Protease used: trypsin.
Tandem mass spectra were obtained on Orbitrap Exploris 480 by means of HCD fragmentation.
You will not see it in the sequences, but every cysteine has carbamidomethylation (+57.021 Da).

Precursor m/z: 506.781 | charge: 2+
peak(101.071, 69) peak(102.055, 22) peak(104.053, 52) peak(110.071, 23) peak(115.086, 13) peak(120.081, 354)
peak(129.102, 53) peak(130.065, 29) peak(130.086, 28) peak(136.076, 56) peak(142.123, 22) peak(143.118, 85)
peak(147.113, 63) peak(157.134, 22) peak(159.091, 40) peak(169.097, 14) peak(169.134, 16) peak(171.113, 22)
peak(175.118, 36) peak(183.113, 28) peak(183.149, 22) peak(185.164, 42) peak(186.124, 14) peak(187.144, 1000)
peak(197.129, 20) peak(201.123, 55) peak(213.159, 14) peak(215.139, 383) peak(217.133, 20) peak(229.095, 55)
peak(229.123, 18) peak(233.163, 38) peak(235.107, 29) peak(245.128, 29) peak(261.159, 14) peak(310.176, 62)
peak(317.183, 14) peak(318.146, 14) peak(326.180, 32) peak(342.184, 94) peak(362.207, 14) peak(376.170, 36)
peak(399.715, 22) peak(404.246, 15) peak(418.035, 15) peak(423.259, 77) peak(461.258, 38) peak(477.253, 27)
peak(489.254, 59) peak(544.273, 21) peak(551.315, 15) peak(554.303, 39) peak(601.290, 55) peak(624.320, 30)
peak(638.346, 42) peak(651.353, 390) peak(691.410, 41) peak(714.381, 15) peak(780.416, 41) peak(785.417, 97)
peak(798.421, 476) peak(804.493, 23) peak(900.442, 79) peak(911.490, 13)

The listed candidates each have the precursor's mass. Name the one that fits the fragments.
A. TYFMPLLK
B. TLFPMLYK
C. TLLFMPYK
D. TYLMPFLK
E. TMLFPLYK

Choose B, TLFPMLYK. The matched b and y ions number 2 for A, 10 for B, 6 for C, 2 for D and 4 for E.

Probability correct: 99%
Explained peaks: 147.113 -> y1, 310.176 -> y2, 423.259 -> y3, 554.303 -> y4, 651.353 -> y5, 326.180 -> y5²⁺, 798.421 -> y6, 399.715 -> y6²⁺, 215.139 -> b2, 362.207 -> b3, 129.102 -> y1-H2O, 130.086 -> y1-NH3, 197.129 -> b2-H2O, 187.144 -> a2, 217.133 -> int. FP-CO, 233.163 -> int. LF-CO, 245.128 -> int. FP, 261.159 -> int. LF, 342.184 -> int. PML, 376.170 -> int. FPM, 489.254 -> int. LFPM, 104.053 -> imm M, 120.081 -> imm F, 136.076 -> imm Y
Probable second peptide in the scan: LDFSFSGLK (2+, m/z 507.27): 551.315 -> y5, 638.346 -> y6, 785.417 -> y7, 900.442 -> y8